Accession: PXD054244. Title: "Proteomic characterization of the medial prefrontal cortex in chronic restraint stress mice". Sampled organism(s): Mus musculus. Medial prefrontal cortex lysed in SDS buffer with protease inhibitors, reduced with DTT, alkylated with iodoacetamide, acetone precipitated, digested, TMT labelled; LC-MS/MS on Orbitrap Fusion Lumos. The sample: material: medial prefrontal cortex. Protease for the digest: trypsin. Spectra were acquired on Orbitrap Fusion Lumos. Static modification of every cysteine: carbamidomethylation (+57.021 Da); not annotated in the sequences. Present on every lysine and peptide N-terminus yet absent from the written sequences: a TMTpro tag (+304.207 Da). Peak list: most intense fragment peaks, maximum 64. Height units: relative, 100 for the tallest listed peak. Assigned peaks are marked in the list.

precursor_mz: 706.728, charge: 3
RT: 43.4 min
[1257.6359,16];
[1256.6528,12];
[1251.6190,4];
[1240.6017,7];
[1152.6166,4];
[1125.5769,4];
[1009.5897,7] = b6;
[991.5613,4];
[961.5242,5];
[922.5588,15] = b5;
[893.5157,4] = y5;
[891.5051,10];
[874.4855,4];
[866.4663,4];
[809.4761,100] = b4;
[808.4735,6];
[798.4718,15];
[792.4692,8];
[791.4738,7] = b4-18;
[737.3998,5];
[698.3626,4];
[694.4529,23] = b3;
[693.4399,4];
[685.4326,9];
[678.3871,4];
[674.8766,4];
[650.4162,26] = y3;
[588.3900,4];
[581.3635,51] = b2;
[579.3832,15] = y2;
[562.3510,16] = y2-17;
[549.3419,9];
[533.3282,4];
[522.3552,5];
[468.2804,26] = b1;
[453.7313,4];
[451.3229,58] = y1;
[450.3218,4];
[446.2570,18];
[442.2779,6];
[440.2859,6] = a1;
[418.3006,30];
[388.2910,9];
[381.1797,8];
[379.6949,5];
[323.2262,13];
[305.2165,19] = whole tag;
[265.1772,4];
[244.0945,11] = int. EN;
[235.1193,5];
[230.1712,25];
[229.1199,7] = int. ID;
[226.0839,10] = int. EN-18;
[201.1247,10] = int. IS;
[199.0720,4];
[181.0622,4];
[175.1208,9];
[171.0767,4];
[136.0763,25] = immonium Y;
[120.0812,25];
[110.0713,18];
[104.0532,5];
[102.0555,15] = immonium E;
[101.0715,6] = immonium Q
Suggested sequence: YLIDISSENEAQK [99%]
Modifications: only the fixed ones
Calculated monoisotopic mass: 2117.1501 Da
Intensity explained: 56%
Bond coverage: 10 of 12
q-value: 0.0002
Protein match: Nesprin-1 (Syne1, Q6ZWR6)
Residues: 1190-1202
Protein's organism: Mus musculus
Precursor neutral mass: 2117.162 Da
Residues whose order the peaks leave open: S7-E8, N9-E10